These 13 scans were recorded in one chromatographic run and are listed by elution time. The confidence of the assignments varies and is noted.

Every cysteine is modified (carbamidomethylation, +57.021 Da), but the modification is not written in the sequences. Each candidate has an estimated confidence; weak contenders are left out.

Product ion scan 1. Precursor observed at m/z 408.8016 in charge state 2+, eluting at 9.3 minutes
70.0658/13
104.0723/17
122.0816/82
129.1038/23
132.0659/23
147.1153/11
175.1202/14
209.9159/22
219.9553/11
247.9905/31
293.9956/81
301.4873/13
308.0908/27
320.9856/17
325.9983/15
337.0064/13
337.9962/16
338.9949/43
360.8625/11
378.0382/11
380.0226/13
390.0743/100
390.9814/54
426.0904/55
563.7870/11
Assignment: no confident match

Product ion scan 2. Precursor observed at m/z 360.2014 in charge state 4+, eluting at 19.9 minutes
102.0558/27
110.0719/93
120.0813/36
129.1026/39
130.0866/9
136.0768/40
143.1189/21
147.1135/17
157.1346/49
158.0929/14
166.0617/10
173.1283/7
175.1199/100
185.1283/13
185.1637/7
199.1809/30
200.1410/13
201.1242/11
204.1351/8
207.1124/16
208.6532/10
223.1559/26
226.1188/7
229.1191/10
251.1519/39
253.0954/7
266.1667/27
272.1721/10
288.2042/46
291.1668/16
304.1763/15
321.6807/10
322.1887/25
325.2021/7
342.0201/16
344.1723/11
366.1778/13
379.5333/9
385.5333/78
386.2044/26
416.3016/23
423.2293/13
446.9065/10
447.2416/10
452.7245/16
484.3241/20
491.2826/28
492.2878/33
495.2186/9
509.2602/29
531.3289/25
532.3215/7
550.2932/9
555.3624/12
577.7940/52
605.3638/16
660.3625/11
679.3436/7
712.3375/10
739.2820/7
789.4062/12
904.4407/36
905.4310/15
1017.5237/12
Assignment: VALHLDEEDKLR 0.99
Annotated peaks: 102.0558: immonium E, 110.0719: immonium H, 143.1189: a2, 157.1346: int AL-CO, 158.0929: y1-NH3, 175.1199: y1, 185.1283: int AL, 200.1410: y3-NH3 2+, 201.1242: int LD-CO, 208.6532: y3 2+, 223.1559: int LH-CO, 229.1191: int LD, 251.1519: int LH, 266.1667: y4 2+, 288.2042: y2, 321.6807: y5-H2O 2+, 322.1887: int ALH, 366.1778: int HLD, 385.5333: y9 3+, 386.2044: y6-H2O 2+, 416.3016: y3, 423.2293: y10 3+, 446.9065: y11 3+, 447.2416: y11 3+ 13C, 452.7245: y7 2+, 495.2186: int HLDE, 509.2602: y8 2+, 531.3289: y4, 577.7940: y9 2+, 660.3625: y5, 789.4062: y6, 904.4407: y7, 1017.5237: y8

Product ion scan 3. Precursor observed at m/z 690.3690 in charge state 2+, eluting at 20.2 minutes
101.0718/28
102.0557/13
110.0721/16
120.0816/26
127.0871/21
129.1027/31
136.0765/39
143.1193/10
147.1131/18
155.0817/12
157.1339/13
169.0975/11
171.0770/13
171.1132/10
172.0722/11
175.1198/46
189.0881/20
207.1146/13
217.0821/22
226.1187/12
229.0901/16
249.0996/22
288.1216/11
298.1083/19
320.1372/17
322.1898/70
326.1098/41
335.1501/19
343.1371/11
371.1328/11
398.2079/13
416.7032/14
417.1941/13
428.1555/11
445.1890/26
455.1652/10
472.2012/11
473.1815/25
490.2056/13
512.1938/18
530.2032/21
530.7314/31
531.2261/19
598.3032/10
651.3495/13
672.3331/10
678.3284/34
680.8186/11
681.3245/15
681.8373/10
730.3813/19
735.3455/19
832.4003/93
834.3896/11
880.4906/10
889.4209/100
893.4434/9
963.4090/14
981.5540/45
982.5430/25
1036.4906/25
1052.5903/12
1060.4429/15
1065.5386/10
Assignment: ALDEATKYALER 0.50
Annotated peaks: 102.0557: immonium E, 136.0765: immonium Y, 157.1339: a2, 175.1198: y1, 598.3032: y10 2+, 651.3495: y5, 681.8373: p-NH3 2+, 880.4906: y7

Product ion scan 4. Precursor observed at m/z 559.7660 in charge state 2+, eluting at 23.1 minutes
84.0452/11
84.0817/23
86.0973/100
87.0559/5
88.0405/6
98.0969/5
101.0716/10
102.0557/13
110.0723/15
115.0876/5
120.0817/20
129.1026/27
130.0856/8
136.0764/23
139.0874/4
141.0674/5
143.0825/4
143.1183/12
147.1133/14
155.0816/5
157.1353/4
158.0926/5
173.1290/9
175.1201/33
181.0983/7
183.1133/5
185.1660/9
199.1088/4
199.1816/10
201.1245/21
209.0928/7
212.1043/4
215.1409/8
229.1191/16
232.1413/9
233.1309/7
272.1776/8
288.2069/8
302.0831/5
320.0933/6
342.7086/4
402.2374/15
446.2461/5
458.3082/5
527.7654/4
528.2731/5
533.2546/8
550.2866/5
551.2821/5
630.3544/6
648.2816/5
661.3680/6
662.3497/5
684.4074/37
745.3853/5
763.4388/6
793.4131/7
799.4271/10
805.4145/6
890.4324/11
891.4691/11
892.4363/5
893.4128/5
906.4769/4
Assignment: DGM[Oxidation]DPEGLLR 0.99
Annotated peaks: 84.0452: immonium E-H2O, 86.0973: immonium L/I, 88.0405: a1, 102.0557: immonium E, 158.0926: y1-NH3, 175.1201: y1, 288.2069: y2, 302.0831: b3-H2O, 320.0933: b3, 342.7086: y6 2+, 458.3082: y4, 527.7654: p-CH4SO 2+, 684.4074: y6, 799.4271: y7

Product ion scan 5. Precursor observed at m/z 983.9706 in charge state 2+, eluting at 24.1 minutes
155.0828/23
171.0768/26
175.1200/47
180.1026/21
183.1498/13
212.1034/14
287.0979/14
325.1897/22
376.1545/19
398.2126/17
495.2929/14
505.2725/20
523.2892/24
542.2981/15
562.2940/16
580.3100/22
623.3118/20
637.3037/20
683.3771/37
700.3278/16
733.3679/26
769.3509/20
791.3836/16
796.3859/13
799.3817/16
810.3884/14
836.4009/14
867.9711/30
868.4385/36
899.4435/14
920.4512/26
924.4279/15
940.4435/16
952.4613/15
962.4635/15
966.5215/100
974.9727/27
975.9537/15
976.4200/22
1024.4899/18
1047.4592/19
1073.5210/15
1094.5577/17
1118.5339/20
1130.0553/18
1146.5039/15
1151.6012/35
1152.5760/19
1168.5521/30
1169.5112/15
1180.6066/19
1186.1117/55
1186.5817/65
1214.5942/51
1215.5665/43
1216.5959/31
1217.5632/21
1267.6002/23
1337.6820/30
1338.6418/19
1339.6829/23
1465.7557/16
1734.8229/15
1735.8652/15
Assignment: none found

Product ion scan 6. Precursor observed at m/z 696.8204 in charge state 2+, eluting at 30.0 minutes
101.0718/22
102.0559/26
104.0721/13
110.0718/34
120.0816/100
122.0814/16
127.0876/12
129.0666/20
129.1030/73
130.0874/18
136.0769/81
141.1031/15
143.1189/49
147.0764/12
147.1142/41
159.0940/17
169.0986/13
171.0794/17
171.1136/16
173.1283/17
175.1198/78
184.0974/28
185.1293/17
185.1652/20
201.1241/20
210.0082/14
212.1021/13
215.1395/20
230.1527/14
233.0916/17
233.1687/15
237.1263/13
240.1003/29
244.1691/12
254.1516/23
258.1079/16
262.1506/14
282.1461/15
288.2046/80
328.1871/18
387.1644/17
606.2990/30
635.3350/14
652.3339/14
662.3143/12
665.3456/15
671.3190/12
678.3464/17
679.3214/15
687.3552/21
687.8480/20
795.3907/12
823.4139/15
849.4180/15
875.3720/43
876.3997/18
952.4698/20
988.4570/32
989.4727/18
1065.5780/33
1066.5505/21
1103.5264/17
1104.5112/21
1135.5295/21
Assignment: no peptide assigned

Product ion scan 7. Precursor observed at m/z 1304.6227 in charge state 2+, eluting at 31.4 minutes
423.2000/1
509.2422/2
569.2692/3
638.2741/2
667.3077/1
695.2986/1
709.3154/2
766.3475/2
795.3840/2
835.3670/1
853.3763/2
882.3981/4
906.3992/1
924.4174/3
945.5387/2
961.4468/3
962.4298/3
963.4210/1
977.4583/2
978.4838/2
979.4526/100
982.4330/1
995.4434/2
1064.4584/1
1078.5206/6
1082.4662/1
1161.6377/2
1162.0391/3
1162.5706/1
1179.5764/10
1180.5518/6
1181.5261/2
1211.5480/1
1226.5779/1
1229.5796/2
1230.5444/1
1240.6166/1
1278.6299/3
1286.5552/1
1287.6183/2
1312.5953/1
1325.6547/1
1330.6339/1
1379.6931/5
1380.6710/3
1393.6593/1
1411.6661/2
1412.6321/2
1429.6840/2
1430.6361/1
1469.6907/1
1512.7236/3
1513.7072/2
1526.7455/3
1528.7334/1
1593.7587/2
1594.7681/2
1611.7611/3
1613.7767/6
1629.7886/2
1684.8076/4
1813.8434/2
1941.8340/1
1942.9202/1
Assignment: AASGPGPEQEASFTVTVPPSEGSSYR 0.90
Annotated peaks: 423.2000: b6-H2O, 569.2692: y5, 667.3077: b8, 882.3981: y8, 906.3992: b10-H2O, 924.4174: b10, 961.4468: y9-H2O, 962.4298: y9-NH3, 979.4526: y9, 995.4434: b11, 1064.4584: b12-H2O, 1078.5206: y10, 1082.4662: b12, 1179.5764: y11, 1181.5261: y23-NH3 2+, 1211.5480: b13-H2O, 1278.6299: y12, 1312.5953: b14-H2O, 1379.6931: y13, 1411.6661: b15-H2O, 1412.6321: b15-NH3, 1429.6840: b15, 1512.7236: b16-H2O, 1513.7072: b16-NH3, 1526.7455: y14, 1611.7611: b17-H2O, 1613.7767: y15, 1629.7886: b17, 1684.8076: y16, 1813.8434: y17

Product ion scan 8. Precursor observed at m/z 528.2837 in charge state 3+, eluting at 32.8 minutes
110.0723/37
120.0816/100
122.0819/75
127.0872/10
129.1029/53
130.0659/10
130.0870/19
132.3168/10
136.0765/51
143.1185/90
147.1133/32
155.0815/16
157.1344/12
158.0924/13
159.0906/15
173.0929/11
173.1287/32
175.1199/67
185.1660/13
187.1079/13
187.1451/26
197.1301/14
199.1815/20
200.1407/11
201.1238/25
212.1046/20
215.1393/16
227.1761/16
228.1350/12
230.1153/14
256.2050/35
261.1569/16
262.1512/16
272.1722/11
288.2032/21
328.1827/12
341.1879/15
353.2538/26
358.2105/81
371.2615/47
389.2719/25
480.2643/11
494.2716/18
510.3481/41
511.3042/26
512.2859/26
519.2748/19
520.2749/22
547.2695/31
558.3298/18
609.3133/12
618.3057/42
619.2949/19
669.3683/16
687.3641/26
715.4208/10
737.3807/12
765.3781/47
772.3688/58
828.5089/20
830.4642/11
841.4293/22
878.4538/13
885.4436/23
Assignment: EANIHAFIESLPNK 0.90
Annotated peaks: 110.0723: immonium H, 120.0816: immonium F, 129.1029: y1-H2O, 130.0870: y1-NH3, 147.1133: y1, 173.0929: a2, 261.1569: y2, 358.2105: y3, 547.2695: b5-H2O, 558.3298: y5, 618.3057: b6-H2O, 687.3641: y6, 765.3781: b7-H2O, 878.4538: b8-H2O

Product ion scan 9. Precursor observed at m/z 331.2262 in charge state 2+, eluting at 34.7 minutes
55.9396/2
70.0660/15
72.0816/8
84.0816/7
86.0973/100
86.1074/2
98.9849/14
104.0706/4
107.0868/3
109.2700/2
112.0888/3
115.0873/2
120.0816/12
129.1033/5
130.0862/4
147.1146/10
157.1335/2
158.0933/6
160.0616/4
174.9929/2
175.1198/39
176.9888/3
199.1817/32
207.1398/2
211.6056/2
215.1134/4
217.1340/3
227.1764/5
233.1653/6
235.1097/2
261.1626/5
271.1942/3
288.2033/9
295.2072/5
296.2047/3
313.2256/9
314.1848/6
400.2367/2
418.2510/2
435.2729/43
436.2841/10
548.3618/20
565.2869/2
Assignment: none found

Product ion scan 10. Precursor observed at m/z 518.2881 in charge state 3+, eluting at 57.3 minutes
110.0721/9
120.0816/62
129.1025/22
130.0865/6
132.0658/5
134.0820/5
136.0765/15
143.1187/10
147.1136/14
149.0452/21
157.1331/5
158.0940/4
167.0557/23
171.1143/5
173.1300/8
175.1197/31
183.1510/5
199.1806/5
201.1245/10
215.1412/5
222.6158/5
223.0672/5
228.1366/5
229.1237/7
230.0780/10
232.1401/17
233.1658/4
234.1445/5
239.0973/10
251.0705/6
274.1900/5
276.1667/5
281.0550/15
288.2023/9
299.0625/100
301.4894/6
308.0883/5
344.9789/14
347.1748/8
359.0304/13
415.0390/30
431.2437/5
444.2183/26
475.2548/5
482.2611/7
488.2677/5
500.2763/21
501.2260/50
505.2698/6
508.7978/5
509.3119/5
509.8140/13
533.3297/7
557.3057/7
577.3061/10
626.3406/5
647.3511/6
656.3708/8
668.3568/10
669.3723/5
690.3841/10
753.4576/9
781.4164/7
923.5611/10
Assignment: DNVLNLEVVLPDGR 0.90
Annotated peaks: 158.0940: y1-NH3, 175.1197: y1, 222.6158: y4 2+, 230.0780: b2, 232.1401: y2, 444.2183: y4, 557.3057: y5, 656.3708: y6

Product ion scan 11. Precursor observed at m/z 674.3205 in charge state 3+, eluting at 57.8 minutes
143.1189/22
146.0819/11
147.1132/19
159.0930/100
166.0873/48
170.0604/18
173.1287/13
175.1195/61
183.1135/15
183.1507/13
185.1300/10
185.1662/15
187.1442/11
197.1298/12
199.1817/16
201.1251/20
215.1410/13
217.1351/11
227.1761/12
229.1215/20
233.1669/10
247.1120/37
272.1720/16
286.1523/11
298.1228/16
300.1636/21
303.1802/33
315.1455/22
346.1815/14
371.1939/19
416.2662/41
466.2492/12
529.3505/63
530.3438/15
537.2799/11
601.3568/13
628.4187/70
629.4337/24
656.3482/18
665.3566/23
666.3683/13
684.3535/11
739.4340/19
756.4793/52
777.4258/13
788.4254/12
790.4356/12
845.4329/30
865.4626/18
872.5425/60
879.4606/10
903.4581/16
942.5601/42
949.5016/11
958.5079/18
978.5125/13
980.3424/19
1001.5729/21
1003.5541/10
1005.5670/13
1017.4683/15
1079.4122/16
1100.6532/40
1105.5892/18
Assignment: M[Oxidation]NSEEEDEVWQVIIGAR 0.90
Annotated peaks: 159.0930: immonium W, 175.1195: y1, 286.1523: y3-NH3, 303.1802: y3, 416.2662: y4, 529.3505: y5, 628.4187: y6, 756.4793: y7, 942.5601: y8

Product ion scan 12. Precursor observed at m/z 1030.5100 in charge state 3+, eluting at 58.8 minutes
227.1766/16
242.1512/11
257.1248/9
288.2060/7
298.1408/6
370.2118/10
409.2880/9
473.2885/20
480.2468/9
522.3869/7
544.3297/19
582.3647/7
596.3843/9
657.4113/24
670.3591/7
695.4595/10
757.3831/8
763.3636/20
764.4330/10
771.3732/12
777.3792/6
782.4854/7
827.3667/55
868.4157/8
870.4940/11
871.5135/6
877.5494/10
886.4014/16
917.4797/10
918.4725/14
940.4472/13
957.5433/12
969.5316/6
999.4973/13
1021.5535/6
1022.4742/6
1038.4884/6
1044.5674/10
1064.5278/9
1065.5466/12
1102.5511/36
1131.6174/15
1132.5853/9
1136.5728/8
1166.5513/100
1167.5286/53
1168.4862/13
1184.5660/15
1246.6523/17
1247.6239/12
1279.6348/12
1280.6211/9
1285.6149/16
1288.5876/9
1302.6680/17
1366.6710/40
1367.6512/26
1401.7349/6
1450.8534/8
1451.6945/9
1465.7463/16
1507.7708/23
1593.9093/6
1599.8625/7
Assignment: AQGPDGGLTASTYSYLGGFDSSSNVLAGQLR 0.90
Annotated peaks: 242.1512: int LAG, 257.1248: b3, 288.2060: y2, 370.2118: int LAGQ, 473.2885: y4, 544.3297: y5, 657.4113: y6, 868.4157: b10, 957.5433: y9, 1038.4884: b12-H2O, 1044.5674: y10, 1102.5511: y21-H2O 2+, 1131.6174: y11, 1246.6523: y12, 1288.5876: b14-H2O, 1302.6680: y26-NH3 2+, 1507.7708: y15

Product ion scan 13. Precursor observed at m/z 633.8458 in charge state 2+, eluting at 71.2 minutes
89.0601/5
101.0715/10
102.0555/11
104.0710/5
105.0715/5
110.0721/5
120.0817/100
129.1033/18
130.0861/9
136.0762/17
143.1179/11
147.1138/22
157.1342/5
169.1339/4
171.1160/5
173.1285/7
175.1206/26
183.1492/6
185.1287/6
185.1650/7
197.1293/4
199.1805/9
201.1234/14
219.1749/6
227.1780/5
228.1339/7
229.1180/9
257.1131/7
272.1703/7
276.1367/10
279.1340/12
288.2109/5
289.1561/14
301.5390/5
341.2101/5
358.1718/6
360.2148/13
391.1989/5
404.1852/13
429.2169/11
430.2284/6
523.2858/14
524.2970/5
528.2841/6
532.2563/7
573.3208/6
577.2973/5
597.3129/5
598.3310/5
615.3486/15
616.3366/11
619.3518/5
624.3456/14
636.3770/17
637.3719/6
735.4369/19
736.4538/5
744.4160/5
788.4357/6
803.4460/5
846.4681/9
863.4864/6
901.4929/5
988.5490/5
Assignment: unassigned

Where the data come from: Sample organism: Homo sapiens. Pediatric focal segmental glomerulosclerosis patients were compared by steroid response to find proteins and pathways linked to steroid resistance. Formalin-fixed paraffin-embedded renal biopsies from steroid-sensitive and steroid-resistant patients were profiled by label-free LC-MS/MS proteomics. Sample conditions: material: kidney biopsy, formalin-fixed paraffin-embedded; clinical group: focal segmental glomerulosclerosis (children). Digestion: trypsin. Spectra from Q Exactive HF, fragmentation method HCD.